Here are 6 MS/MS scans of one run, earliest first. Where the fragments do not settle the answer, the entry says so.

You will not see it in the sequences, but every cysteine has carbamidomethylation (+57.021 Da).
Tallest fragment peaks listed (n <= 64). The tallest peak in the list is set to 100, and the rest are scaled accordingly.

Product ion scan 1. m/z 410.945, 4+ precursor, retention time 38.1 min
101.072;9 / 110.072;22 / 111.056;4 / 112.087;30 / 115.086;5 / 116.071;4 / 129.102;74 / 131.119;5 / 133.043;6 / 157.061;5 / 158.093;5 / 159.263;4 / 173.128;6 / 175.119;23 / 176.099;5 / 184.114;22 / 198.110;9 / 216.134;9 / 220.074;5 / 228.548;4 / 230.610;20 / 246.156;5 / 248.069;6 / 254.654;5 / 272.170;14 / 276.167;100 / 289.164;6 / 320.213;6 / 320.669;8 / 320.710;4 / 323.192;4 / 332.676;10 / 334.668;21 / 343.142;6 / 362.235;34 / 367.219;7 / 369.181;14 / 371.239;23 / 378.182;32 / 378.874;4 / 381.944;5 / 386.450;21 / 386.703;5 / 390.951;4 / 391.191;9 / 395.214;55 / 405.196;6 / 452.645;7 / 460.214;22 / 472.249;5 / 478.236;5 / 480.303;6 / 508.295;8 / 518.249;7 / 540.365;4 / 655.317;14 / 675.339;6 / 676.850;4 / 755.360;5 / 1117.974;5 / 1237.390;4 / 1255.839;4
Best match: RTHLCSLSKS[Phospho]DTR
P(correct): 98%
Alternatives: nothing close
Monoisotopic mass: 1639.7502 Da
Backbone bonds with an ion: 8 of 12
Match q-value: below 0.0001
Stretches of unproven order: R1-H3, L7-S8, K9-S10
Annotation: 110.07 [immonium H]; 112.09 [immonium R-NH3]; 133.04 [immonium C(cam)]; 158.09 [y1-NH3]; 175.12 [y1]; 198.11 [b3++]; 216.13 [SK internal]; 220.07 [CS-CO internal]; 230.61 [y4-H3PO4++]; 248.07 [CS internal]; 254.65 [b4++]; 276.17 [y2]; 334.67 [b5++]; 367.22 [a3]; 369.18 [b6-H2O++]; 378.18 [b6++]; 386.45 [prec-H3PO4++++]; 386.70 [prec-H3PO4++++ isotope]; 391.19 [y3]; 395.21 [b3]; 460.21 [y4-H3PO4]; 478.24 [b8++]; 480.30 [a4]; 508.30 [b4]; 518.25 [y9-H3PO4++]; 675.34 [y6-H3PO4]; 755.36 [b6]

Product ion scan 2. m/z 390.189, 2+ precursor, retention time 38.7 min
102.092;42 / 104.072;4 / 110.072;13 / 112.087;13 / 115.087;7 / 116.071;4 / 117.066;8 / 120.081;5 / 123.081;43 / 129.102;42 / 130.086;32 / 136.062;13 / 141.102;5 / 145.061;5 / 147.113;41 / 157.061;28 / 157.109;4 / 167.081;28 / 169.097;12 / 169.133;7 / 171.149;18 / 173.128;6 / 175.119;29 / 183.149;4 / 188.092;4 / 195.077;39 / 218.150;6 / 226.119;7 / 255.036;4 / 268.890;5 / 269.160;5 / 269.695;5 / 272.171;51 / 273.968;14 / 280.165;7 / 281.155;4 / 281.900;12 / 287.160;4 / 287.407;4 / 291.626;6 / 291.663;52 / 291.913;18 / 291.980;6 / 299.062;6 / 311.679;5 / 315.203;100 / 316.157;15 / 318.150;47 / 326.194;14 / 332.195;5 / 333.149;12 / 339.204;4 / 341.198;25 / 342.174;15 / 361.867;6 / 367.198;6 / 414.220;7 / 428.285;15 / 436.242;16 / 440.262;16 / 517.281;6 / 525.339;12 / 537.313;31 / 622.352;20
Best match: SS[Phospho]PLPAK
P(correct): 75%
Alternatives: S[Phospho]SPLPAK (25%)
Annotation under the best match: 129.10 [y1-H2O]; 130.09 [y1-NH3]; 147.11 [y1]; 157.06 [b2-H3PO4]; 218.15 [y2]; 255.04 [b2]; 315.20 [y3]; 341.20 [prec-H3PO4++]; 367.20 [b4-H3PO4]; 428.29 [y4]; 525.34 [y5]

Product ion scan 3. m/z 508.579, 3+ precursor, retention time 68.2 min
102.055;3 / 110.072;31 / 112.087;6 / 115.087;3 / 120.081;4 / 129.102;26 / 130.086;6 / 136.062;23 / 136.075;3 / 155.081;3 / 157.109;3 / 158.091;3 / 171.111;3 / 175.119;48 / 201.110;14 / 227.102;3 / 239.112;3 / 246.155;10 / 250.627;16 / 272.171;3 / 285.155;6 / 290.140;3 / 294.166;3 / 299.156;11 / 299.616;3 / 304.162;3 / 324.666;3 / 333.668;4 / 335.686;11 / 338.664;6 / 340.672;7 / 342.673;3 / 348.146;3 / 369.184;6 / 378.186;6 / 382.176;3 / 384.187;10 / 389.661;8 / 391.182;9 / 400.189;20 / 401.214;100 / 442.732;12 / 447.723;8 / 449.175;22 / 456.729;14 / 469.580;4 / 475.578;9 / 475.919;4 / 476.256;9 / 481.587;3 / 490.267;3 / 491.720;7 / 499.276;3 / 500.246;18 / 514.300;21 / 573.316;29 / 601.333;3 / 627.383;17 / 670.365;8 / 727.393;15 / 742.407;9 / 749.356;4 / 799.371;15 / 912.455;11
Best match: RKQS[Phospho]DSDLIPER
P(correct): 95%
Alternatives: RKQSDS[Phospho]DLIPER (5%)
Monoisotopic mass: 1522.7141 Da
Backbone bonds with an ion: 7 of 11
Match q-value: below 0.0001
Stretches of unproven order: R1-D5
Annotation under the best match: 102.06 [immonium E]; 112.09 [immonium R-NH3]; 157.11 [y1-H2O]; 158.09 [y1-NH3]; 175.12 [y1]; 201.11 [y3++]; 227.10 [PE internal]; 299.16 [b5-H3PO4++]; 304.16 [y2]; 342.67 [b6-H3PO4++]; 348.15 [b5++]; 384.19 [y3-NH3]; 400.19 [b7-H3PO4++]; 401.21 [y3]; 449.18 [b7++]; 456.73 [b8-H3PO4++]; 475.92 [prec-H3PO4+++]; 514.30 [y4]; 627.38 [y5]; 742.41 [y6]; 799.37 [b7-H3PO4]; 912.46 [b8-H3PO4]

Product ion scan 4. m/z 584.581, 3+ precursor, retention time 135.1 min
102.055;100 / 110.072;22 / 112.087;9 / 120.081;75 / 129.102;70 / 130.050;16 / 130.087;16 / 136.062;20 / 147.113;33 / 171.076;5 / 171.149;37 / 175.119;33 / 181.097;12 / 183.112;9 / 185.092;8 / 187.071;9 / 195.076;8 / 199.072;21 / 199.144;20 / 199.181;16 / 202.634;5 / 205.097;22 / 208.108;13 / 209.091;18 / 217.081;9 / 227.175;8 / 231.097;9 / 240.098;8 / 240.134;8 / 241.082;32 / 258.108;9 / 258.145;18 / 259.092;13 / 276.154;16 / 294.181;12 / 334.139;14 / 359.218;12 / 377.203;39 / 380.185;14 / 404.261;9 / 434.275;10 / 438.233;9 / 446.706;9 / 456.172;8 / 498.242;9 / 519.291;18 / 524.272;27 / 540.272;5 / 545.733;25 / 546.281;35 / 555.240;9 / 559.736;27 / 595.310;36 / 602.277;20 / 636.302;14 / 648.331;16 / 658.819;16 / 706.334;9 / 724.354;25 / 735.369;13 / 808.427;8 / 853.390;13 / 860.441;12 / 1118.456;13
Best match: VVSS[Phospho]TSEEEEAFTEK
P(correct): 30%
Alternatives: VVSSTS[Phospho]EEEEAFTEK (25%); VVS[Phospho]STSEEEEAFTEK (25%); VVSST[Phospho]SEEEEAFTEK (15%)
Annotation under the best match: 102.06 [immonium E]; 120.08 [immonium F]; 129.10 [y1-H2O]; 130.09 [y1-NH3]; 147.11 [y1]; 171.15 [a2]; 199.14 [b2]; 258.15 [y2-H2O]; 276.15 [y2]; 377.20 [y3]; 524.27 [y4]; 595.31 [y5]; 706.33 [y6-H2O]; 724.35 [y6]; 853.39 [y7]

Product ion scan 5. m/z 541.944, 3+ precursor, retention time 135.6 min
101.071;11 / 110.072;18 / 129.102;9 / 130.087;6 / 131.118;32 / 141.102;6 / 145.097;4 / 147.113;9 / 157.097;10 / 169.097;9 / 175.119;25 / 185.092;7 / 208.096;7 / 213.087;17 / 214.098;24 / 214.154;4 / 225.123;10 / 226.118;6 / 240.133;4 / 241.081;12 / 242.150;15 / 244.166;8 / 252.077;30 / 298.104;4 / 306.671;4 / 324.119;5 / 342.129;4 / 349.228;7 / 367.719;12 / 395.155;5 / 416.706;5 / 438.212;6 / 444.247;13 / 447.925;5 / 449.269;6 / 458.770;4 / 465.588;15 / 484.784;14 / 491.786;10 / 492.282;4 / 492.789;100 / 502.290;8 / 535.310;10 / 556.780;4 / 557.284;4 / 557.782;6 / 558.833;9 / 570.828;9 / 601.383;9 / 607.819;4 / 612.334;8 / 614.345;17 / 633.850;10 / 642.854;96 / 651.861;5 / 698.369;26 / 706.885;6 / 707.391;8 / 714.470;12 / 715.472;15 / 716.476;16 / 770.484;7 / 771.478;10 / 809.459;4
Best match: LQGSATAAEAS[Phospho]LLRR
P(correct): 99%
Alternatives: nothing close
Monoisotopic mass: 1622.8141 Da
Backbone bonds with an ion: 2 of 14
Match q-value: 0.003
Stretches of unproven order: L1-Q2, G3-R14
Annotation: 101.07 [immonium Q]; 175.12 [y1]; 214.15 [a2]; 225.12 [b2-NH3]; 242.15 [b2]; 349.23 [y6-H3PO4++]; 449.27 [y8-H3PO4++]; 484.78 [y9-H3PO4++]; 535.31 [y10-H3PO4++]; 570.83 [y11-H3PO4++]; 614.35 [y12-H3PO4++]; 642.85 [y13-H3PO4++]; 706.89 [y14-H3PO4++]; 707.39 [y14-H3PO4++ isotope]

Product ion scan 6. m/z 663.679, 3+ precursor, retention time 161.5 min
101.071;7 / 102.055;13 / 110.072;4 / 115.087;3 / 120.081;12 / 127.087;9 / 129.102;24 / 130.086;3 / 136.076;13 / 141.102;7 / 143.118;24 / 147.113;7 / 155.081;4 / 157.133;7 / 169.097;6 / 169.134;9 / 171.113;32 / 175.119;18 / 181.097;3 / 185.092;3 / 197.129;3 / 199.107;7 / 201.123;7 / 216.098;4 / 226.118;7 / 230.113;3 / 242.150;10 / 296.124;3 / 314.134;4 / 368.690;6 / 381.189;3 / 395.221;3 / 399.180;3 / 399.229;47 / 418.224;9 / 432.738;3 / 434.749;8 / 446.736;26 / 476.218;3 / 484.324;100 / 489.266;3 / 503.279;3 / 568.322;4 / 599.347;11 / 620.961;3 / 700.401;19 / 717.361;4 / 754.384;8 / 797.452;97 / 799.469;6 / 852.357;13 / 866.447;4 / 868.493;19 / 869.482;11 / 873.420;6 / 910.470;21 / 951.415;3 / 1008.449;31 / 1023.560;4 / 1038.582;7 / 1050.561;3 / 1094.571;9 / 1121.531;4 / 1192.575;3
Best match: LRQTS[Phospho]GEVGLAPTDPVLR
P(correct): 65%
Alternatives: LRQT[Phospho]SGEVGLAPTDPVLR (35%)
Annotation under the best match: 101.07 [immonium Q]; 102.06 [immonium E]; 127.09 [b2-NH3++]; 141.10 [AP-CO internal]; 143.12 [GL-CO internal]; 169.10 [AP internal]; 169.13 [PV-CO internal]; 171.11 [GL internal]; 175.12 [y1]; 181.10 [PT-H2O internal]; 197.13 [PV internal]; 199.11 [PT internal]; 230.11 [QT internal]; 242.15 [GLA internal]; 296.12 [PTD-H2O internal]; 314.13 [PTD internal]; 399.23 [y7++]; 434.75 [y8++]; 476.22 [b8++]; 484.32 [y4]; 568.32 [b5-H3PO4]; 599.35 [y5]; 700.40 [y6]; 754.38 [b7-H3PO4]; 797.45 [y7]; 852.36 [b7]; 868.49 [y8]; 910.47 [b9-H3PO4]; 1008.45 [b9]; 1023.56 [b10-H3PO4]; 1038.58 [y10]; 1121.53 [b10]; 1192.58 [b11]

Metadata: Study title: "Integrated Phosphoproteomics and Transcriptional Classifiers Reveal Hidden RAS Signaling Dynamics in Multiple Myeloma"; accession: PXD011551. Derived from Homo sapiens. Experimental condition: health: multiple myeloma; strain: MM.1S; extract: phosphopeptide enrichment (Fe3+-IMAC). Enzymatic digestion was performed using trypsin. The peptide ions were fragmented by HCD; the mass spectrometer was Q Exactive Plus.